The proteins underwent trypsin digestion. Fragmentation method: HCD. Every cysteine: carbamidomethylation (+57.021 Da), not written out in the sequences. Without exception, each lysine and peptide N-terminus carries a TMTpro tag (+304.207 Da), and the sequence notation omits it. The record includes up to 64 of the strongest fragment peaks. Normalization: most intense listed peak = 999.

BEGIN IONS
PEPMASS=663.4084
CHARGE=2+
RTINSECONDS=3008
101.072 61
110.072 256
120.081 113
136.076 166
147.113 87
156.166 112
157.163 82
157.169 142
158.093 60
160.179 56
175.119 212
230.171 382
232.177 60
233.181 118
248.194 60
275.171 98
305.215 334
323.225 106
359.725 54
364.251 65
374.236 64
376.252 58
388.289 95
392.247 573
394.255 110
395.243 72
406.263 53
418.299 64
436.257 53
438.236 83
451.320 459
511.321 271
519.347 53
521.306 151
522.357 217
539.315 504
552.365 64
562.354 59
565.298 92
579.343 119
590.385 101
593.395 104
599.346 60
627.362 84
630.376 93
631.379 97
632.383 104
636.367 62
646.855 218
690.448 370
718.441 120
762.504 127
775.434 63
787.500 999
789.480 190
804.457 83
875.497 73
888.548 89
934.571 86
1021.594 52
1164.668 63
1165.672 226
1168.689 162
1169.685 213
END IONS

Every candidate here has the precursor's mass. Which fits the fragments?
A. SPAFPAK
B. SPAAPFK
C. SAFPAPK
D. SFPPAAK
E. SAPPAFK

It is D, SFPPAAK. The number of matched b and y ions is 6 for A, 5 for B, 4 for C, 12 for D and 4 for E.

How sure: 99%
Fragment annotation: immonium F (120.081), intact tag (305.215), a1 (364.251), b1 (392.247), y5^2+ (394.255), y1 (451.320), a2 (511.321), b2-H2O (521.306), y2 (522.357), b2 (539.315), y3 (593.395), b3 (636.367), y4 (690.448), y5 (787.500), b5 (804.457), b6 (875.497), y6 (934.571)